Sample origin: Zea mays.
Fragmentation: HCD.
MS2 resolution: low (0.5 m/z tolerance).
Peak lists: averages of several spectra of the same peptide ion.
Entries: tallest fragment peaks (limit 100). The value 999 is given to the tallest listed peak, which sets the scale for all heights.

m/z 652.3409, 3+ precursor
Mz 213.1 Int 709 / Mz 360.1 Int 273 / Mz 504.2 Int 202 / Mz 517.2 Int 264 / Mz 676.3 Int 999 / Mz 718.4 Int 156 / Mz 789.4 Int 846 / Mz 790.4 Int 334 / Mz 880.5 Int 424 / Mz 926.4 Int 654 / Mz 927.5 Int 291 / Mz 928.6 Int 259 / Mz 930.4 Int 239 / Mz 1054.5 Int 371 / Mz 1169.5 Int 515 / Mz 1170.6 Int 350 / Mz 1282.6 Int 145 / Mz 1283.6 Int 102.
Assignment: VLTTEEIDQHLTAISER 0.99
Mods: none
Theoretical neutral mass: 1954.0007 Da
Matched intensity: 77%
Marked peaks:
- 213.1: b_2
- 504.2: y_4
- 676.3: y_6
- 789.4: y_7
- 790.4: y_7 13C
- 926.4: y_8
- 927.5: y_8 13C
- 1054.5: y_9
- 1169.5: y_10
- 1170.6: y_10 13C
- 1282.6: y_11
- 1283.6: y_11 13C